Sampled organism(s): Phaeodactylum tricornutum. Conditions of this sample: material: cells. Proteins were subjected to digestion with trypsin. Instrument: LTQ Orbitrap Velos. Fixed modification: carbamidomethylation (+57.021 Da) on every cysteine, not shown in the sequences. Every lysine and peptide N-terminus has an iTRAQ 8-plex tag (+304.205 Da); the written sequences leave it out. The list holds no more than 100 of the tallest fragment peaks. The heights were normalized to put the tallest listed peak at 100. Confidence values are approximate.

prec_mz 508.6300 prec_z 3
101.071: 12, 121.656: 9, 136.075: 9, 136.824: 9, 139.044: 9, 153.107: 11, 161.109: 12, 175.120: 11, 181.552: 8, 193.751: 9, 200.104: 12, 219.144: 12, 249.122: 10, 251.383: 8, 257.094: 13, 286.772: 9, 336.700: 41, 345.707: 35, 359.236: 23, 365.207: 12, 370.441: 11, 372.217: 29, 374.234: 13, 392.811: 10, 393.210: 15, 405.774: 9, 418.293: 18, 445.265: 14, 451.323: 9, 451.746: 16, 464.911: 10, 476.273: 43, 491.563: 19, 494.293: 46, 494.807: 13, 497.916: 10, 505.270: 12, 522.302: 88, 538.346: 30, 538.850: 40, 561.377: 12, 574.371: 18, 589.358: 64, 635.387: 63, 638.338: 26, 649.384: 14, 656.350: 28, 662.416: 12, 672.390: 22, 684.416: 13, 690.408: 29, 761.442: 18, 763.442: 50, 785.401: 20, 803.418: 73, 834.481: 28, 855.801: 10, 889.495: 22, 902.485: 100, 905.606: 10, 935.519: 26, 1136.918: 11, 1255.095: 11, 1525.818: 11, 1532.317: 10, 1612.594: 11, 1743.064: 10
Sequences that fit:
* GGGITAQIYAIR, firm
Modifications: only the fixed ones | Molecular formula: C61[13C]7H114N19[15N]O19 | Theoretical neutral mass: 1522.8774 Da | Matched intensity: 36% | Bonds covered: 8 of 11 | Protein: 40S ribosomal protein S16 (PHATRDRAFT_17519, B7FPK3) | Taxon: Phaeodactylum tricornutum | Neutral mass: 1522.868 Da | Order not fixed by the main ion series: G1-G3, A10-I11
Fragment ions: 101.071 imm Q, 136.075 imm Y, 175.120 y_1, 359.236 y_3, 476.273 b_3, 505.270 y_4-NH3, 522.302 y_4, 589.358 b_4, 635.387 y_5, 672.390 b_5-H2O, 690.408 b_5, 761.442 b_6, 763.442 y_6, 834.481 y_7, 889.495 b_7, 935.519 y_8